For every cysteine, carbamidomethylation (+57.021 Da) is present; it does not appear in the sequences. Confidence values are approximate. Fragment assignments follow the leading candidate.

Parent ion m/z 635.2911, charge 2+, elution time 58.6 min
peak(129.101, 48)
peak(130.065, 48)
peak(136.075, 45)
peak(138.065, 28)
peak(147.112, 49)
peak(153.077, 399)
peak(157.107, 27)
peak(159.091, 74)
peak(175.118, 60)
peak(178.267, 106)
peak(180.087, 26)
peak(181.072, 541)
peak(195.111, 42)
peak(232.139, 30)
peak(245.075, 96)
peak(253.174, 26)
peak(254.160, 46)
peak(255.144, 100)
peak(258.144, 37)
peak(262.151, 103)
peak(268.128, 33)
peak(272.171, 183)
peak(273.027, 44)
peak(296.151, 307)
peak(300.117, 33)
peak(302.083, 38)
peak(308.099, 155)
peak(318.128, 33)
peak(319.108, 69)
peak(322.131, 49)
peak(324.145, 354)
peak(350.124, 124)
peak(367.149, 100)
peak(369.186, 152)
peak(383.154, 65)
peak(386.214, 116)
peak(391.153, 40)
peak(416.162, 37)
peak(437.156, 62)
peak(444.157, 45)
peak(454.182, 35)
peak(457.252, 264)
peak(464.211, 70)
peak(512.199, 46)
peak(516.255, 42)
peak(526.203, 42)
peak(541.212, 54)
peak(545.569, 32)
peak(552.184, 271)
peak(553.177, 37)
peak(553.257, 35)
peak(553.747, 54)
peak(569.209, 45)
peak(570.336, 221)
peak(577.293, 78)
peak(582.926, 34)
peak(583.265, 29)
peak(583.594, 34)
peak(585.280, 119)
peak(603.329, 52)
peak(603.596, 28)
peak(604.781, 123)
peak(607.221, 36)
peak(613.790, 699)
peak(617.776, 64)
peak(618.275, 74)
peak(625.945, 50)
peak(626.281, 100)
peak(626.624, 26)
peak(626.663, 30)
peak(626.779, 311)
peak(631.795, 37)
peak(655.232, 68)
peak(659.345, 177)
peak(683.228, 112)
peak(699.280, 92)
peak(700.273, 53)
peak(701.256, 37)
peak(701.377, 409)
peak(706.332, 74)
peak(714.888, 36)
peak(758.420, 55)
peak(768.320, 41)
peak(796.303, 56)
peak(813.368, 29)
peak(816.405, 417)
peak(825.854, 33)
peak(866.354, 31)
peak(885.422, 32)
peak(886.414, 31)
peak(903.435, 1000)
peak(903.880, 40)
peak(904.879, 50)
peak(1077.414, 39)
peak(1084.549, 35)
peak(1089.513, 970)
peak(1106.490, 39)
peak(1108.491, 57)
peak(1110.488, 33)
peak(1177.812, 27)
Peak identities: {"175.118": "y1", "272.171": "y2", "386.214": "y3", "457.252": "y4", "570.336": "y5", "701.377": "y6", "816.405": "y7", "903.435": "y8", "1089.513": "y9", "181.072": "b1", "367.149": "b2", "454.182": "b3", "569.209": "b4", "157.107": "y1-H2O", "254.160": "y2-H2O", "255.144": "y2-NH3", "369.186": "y3-NH3", "885.422": "y8-H2O", "886.414": "y8-NH3", "866.354": "b7-H2O", "153.077": "a1", "541.212": "a4", "626.281": "prec-H2O++", "626.779": "prec-NH3++", "159.091": "imm W"}
Candidate: [Carbamyl]-HWSDMLANPR, probability 90%
Modifications: carbamylation on the N-terminus; Elemental formula: C54H80N18O16S; Calculated monoisotopic mass: 1268.5720 Da; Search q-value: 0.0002

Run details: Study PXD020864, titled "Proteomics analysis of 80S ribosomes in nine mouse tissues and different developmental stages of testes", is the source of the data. Sample source (organism): Mus musculus. Sample conditions: material: brain; time: adult; extract: 80S ribosome (monosome) proteins. Protease: trypsin. Acquired on Orbitrap Fusion Lumos with HCD.